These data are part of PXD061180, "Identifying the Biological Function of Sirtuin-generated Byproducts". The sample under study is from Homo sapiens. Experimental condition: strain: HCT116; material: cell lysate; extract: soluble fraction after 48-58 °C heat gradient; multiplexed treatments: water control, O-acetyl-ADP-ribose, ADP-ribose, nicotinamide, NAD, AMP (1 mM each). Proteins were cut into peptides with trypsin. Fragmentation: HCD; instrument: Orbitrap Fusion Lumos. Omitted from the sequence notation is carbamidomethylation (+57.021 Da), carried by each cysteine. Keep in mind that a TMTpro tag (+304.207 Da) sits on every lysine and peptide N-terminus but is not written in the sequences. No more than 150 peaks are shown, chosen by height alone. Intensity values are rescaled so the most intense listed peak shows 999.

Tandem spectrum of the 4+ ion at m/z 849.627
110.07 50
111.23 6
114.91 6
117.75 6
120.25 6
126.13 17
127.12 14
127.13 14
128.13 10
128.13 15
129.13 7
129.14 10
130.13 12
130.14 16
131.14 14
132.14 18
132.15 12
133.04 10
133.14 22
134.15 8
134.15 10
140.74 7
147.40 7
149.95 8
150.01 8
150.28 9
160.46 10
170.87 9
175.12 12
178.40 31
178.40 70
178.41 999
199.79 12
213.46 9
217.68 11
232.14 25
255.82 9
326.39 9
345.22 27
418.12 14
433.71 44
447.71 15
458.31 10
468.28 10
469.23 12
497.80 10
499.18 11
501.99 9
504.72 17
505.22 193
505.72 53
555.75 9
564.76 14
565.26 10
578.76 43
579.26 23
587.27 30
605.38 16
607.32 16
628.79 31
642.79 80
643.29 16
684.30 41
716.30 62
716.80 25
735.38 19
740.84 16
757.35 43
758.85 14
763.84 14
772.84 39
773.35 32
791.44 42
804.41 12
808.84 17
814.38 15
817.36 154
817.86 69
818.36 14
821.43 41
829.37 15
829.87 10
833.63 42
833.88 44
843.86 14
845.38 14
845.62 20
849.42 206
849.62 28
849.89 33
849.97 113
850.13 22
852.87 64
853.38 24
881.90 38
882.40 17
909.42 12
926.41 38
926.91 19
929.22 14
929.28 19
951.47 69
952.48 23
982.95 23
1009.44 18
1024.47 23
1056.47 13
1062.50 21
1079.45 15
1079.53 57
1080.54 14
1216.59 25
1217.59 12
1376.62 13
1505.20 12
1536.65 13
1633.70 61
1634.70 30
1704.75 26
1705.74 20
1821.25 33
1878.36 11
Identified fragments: 505.22 = b5^2 | 817.36 = y13^2 | 642.79 = b7^2 | 951.47 = y8 | 817.86 = y13^2 13C | 852.87 = y14^2 | 716.30 = b8^2 | 1633.70 = y13 | 1079.53 = y9 | 505.72 = b5^2 13C | 110.07 = H immonium | 833.88 = precursor-CH4SO^4 13C | 757.35 = b3 | 578.76 = b6^2 | 791.44 = y7 | 833.63 = precursor-CH4SO^4 | 772.84 = b9^2 | 881.90 = b11^2 | 926.41 = y15^2 | 773.35 = b9^2 13C | 1634.70 = y13 13C | 849.62 = precursor^4 | 345.22 = y3 | 1704.75 = y14 | 232.14 = y2 | 1216.59 = y10 | 716.80 = b8^2 13C | 853.38 = y14^2 13C | 579.26 = b6^2 13C | 952.48 = y8 13C | 982.95 = y16^2 | 1024.47 = y17-CH4SO^2 | 133.14 = reporter ion | 1062.50 = y9-NH3 | 1705.74 = y14 13C | 845.62 = precursor-NH3^4 13C | 926.91 = y15^2 13C | 132.14 = reporter ion | 1009.44 = b5 | 808.84 = y13-NH3^2 | 126.13 = reporter ion | 882.40 = b11^2 13C | 605.38 = y5 | 643.29 = b7^2 13C | 130.14 = reporter ion | 447.71 = b4^2 | 128.13 = reporter ion | 845.38 = precursor-NH3^4 | 1080.54 = y9 13C | 131.14 = reporter ion | 418.12 = int(PCC) | 843.86 = y14-H2O^2 | 127.13 = reporter ion | 127.12 = reporter ion | 763.84 = b9-H2O^2 | 818.36 = y13^2 13C2 | 1536.65 = y12 | 1056.47 = y17^2 | 1376.62 = y11 | 132.15 = reporter ion | 130.13 = reporter ion | 175.12 = y1 | 1217.59 = y10 13C | 468.28 = b1 | 458.31 = y4 | 128.13 = reporter ion | 133.04 = C(cam) immonium | 129.14 = reporter ion | 134.15 = reporter ion | 134.15 = reporter ion | 129.13 = reporter ion
Leading candidate: YCEHDFQM(+15.99)LFAPCCHQCGEFIIGR
Confidence in the match: very strong, 99%
Formula: C141[13C]7H216N38[15N]2O42S5; Cleavages seen: 21 of 23; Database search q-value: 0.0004; Observed mass: 3394.479 Da